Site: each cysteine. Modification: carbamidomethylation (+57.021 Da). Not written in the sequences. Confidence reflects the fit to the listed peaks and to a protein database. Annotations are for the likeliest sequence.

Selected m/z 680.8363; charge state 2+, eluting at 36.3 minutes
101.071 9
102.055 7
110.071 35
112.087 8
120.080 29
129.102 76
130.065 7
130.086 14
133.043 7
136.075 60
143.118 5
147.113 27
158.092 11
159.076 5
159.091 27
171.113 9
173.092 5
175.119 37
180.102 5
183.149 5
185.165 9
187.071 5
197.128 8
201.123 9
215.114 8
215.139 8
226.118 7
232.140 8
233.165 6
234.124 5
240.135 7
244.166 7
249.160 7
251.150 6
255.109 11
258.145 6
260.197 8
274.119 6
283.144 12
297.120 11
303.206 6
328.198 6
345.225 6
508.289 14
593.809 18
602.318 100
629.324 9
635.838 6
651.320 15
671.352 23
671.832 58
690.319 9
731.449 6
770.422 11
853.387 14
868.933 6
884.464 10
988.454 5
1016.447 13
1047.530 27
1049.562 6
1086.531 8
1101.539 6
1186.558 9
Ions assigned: 175.119 = y1 +R; 232.140 = y2 +G; 345.225 = y3 +L; 508.289 = y4 +Y; 671.352 = y5 +Y; 770.422 = y6 +V; 884.464 = y7 +N; 1047.530 = y8 +Y; 602.318 = y9^2 +R; 690.319 = b5; 853.387 = b6 +Y; 1016.447 = b7 +Y; 1186.558 = b9 +LG; 158.092 = y1-NH3; 215.114 = y2-NH3; 328.198 = y3-NH3; 593.809 = y9-NH3^2; 297.120 = b2-NH3; 988.454 = a7; 671.832 = p-H2O^2; 143.118 = int(LG-CO); 171.113 = int(LG); 112.087 = Imm-R-NH3; 136.075 = Imm-Y
Call: (+42.01)-DRYNVYYLGR
Confidence: 75%
Could also be: none in contention
Measured neutral mass: 1359.658 Da

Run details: The sample material stems from Prevotella intermedia ATCC 25611 = DSM 20706. Digestion was done with trypsin. MS/MS acquired on Orbitrap Fusion Lumos.